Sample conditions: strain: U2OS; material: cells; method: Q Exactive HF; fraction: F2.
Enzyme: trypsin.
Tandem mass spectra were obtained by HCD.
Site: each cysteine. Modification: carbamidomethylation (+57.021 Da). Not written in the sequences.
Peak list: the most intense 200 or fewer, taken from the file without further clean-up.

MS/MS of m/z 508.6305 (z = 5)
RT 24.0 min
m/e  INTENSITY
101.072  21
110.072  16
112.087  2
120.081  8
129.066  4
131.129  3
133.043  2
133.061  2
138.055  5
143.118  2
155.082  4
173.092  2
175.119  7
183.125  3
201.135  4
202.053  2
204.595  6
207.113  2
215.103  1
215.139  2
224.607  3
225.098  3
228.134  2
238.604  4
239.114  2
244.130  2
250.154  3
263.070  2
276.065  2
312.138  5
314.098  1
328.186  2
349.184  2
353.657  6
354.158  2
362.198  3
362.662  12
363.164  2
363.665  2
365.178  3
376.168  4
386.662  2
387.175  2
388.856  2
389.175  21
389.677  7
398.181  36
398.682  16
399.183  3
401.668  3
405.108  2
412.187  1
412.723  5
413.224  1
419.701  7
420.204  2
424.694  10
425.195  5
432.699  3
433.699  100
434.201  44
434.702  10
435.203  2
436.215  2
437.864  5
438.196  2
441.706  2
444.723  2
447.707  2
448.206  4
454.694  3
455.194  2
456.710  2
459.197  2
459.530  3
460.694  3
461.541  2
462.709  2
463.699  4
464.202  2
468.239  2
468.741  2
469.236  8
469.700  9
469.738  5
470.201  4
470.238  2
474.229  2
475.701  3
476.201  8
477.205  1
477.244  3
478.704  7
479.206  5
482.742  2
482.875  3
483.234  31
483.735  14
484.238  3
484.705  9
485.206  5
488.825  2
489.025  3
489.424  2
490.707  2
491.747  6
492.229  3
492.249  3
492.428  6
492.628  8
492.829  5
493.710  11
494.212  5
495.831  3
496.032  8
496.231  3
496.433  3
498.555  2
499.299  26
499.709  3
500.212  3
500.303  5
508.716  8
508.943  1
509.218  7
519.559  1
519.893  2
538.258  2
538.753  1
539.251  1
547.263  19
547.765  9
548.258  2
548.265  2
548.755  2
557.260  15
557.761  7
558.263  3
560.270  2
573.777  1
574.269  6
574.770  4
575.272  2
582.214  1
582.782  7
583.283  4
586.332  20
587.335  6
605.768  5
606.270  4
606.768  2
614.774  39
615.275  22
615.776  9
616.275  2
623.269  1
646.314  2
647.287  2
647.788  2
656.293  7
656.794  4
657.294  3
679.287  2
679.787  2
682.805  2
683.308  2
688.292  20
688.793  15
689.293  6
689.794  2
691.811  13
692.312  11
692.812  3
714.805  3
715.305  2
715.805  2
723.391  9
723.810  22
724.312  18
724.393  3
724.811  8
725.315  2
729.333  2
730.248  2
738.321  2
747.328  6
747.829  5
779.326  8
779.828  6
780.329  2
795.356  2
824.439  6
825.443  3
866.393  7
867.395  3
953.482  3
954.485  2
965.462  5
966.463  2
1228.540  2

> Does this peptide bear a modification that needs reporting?
Yes, the peptide is modified: oxidation on M13.

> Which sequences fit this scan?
{"HSGGHFTAAVQAM[Oxidation]DCETHSPQVR": 0.99}

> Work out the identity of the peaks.
imm Q 101.072, imm H 110.072, imm R-NH3 112.087, imm F 120.081, imm C(cam) 133.043, internal-TA-H2O 155.082, internal-TA 173.092, y1 175.119, b2 225.098, internal-VQ 228.134, b5^2+ 238.604, internal-TH 239.114, internal-TAA 244.130, y4^2+ 250.154, internal-M[Oxidation]D 263.070, internal-DC 276.065, b6^2+ 312.138, b7-H2O^2+ 353.657, b7-H2O^2+ iso1 354.158, y6^2+ 362.198, b7^2+ 362.662, b7^2+ iso1 363.164, b7^2+ iso2 363.665, b11^3+ 365.178, b12^3+ 388.856, b8-H2O^2+ 389.175, b8-H2O^2+ iso1 389.677, b8^2+ 398.181, b8^2+ iso1 398.682, b8^2+ iso2 399.183, internal-DCE 405.108, y7^2+ 412.723, y7^2+ iso1 413.224, b9-H2O^2+ 424.694, b9-H2O^2+ iso1 425.195, b9^2+ 433.699, b9^2+ iso1 434.201, b9^2+ iso2 434.702, b9^2+ iso3 435.203, a5 448.206, y11^3+ 459.197, y11^3+ iso1 459.530, y8-H2O^2+ 468.239, y8-H2O^2+ iso1 468.741, b10-H2O^2+ 474.229, b5 476.201, b5 iso1 477.205, y8^2+ 477.244, y12^3+ 482.875, b10^2+ 483.234, b10^2+ iso1 483.735, b10^2+ iso2 484.238, p-CH4SO^5+ 495.831, p-CH4SO^5+ iso1 496.032, p-CH4SO^5+ iso2 496.231, p-CH4SO^5+ iso3 496.433, y4 499.299, y4 iso1 500.303, b11-H2O^2+ 538.258, b11-NH3^2+ 538.753, b11-NH3^2+ iso1 539.251, b11^2+ 547.263, b11^2+ iso1 547.765, y9-H2O^2+ 548.258, b11^2+ iso2 548.265, y9-H2O^2+ iso1 548.755, y9^2+ 557.260, y9^2+ iso1 557.761, y9^2+ iso2 558.263, b12-H2O^2+ 573.777, b12-NH3^2+ 574.269, b12-NH3^2+ iso1 574.770, b12-NH3^2+ iso2 575.272, b12^2+ 582.782, b12^2+ iso1 583.283, y5 586.332, y5 iso1 587.335, y10-H2O^2+ 605.768, y10-H2O^2+ iso1 606.270, y10-H2O^2+ iso2 606.768, y10^2+ 614.774, y10^2+ iso1 615.275, y10^2+ iso2 615.776, y10^2+ iso3 616.275, b6 623.269, b13-NH3^2+ 647.788, b13^2+ 656.293, b13^2+ iso1 656.794, b13^2+ iso2 657.294, y11-H2O^2+ 679.287, y11-H2O^2+ iso1 679.787, y11^2+ 688.292, y11^2+ iso1 688.793, y11^2+ iso2 689.293, y11^2+ iso3 689.794, y12-CH4SO^2+ 691.811, y12-CH4SO^2+ iso1 692.312, y12-CH4SO^2+ iso2 692.812, y12-H2O^2+ 714.805, y12-H2O^2+ iso1 715.305, y12-H2O^2+ iso2 715.805, y6 723.391, y12^2+ 723.810, y12^2+ iso1 724.312, y6 iso1 724.393, y12^2+ iso2 724.811, y12^2+ iso3 725.315, y13-NH3^2+ 779.326, y13-NH3^2+ iso1 779.828, y13-NH3^2+ iso2 780.329, b8 795.356, y7 824.439, y7 iso1 825.443, b9 866.393, b9 iso1 867.395, y8 953.482, y8 iso1 954.485, b10 965.462, b10 iso1 966.463, y10 1228.540

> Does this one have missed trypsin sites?
It has none.

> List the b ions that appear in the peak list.
b2, b5, b6, b7, b8, b9, b10, b11, b12 and b13.

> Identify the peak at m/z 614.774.
The signal at m/z 614.774 corresponds to y10^2+, namely the last 10 residues (DCETHSPQVR), charge 2+.

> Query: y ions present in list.
y1, y4, y5, y6, y7, y8, y9, y10, y11 and y12.